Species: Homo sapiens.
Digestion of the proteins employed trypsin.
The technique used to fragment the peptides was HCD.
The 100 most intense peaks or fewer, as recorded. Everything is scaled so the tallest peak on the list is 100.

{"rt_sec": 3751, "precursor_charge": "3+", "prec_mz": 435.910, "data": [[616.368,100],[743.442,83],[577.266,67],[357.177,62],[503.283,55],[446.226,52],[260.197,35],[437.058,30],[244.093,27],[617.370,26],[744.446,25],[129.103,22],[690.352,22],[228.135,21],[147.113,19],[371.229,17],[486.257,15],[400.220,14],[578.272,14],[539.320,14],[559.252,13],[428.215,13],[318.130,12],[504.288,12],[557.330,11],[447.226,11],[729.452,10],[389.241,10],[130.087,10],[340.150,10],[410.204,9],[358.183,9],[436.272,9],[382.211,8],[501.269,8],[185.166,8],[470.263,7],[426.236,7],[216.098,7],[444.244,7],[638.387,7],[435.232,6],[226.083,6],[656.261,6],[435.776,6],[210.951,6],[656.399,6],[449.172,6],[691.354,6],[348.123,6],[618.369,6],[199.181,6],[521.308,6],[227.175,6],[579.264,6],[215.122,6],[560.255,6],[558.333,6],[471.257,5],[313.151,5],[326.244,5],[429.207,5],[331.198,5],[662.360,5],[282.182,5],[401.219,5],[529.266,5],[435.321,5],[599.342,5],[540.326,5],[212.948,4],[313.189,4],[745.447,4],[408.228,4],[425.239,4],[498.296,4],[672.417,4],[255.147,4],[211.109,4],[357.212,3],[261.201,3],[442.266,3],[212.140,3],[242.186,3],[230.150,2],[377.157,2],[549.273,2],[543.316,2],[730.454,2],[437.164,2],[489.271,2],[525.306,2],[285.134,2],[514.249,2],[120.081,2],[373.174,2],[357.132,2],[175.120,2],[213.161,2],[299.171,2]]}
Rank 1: KTTDMILNEIK - 0.99
Molecular formula: C56H100N14O19S
Matched intensity: 64%
Backbone bonds with an ion: 9 of 10
Taxon: Homo sapiens
Neutral mass: 1304.708 Da
Order not shown by the fragments: K1-T2
Identified fragments:
y1-H2O: 129.103
y1-NH3: 130.087
y1: 147.113
int(IL-CO): 199.181
b2-H2O: 212.140
int(NE-CO): 216.098
int(NE-H2O): 226.083
int(IL): 227.175
int(LN): 228.135
b2: 230.150
y2-H2O: 242.186
int(NE): 244.093
y2: 260.197
y2 iso1: 261.201
b3-H2O: 313.189
int(TTD): 318.130
b3: 331.198
int(TDM): 348.123
int(LNE): 357.177
int(LNE) iso1: 358.183
y3-H2O: 371.229
y3: 389.241
b4-H2O: 428.215
b4: 446.226
b4 iso1: 447.226
int(TTDM): 449.172
int(ILNE): 470.263
y4-NH3: 486.257
y4: 503.283
y4 iso1: 504.288
a5: 549.273
b5-H2O: 559.252
b5-H2O iso1: 560.255
b5: 577.266
b5 iso1: 578.272
y5-NH3: 599.342
y5: 616.368
y5 iso1: 617.370
y5 iso2: 618.369
a6: 662.360
b6: 690.352
b6 iso1: 691.354
y6: 729.452
y6 iso1: 730.454